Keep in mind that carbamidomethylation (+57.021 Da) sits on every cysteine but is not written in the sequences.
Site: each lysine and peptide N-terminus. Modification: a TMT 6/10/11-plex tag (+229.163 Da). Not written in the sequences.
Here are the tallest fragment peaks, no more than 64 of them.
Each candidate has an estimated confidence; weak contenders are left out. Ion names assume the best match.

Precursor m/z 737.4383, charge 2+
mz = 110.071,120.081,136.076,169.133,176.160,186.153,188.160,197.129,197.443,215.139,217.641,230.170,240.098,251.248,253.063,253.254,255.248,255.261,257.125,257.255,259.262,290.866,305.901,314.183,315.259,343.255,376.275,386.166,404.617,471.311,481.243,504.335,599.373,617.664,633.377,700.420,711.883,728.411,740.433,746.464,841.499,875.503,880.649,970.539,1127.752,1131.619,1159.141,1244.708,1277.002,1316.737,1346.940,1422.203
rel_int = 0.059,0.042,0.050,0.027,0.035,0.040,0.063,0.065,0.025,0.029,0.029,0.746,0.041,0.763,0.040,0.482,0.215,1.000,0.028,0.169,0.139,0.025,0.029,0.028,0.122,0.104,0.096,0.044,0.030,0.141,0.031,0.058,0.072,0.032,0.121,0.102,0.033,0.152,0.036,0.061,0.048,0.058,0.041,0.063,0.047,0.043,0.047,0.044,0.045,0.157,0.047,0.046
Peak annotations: 230.170: tag ion, 315.259: a1, 343.255: b1, 376.275: y1, 471.311: b2, 504.335: y2, 599.373: b3, 633.377: y3, 700.420: a4, 728.411: b4, 746.464: y4, 841.499: b5, 875.503: y5, 970.539: b6, 1131.619: y7
Shortlist:
1. IQQEIEQK: 99%
Mods: only the fixed ones
Calculated mass: 1472.8604 Da
Bond coverage: 7 of 7
Residues whose order the peaks leave open: none

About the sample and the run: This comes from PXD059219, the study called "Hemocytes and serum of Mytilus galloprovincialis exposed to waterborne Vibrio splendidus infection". The sample material stems from Mytilus galloprovincialis. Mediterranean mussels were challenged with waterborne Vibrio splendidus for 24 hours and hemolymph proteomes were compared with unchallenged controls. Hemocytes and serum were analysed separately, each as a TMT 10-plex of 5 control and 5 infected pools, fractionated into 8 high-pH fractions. Sample conditions: run type: fraction series; material: hemocytes; tmt mix: 5 control and 5 Vibrio splendidus infected pools; fraction: high pH fraction 4. Enzymatic digestion was performed using trypsin. Instrument | LTQ Orbitrap Elite.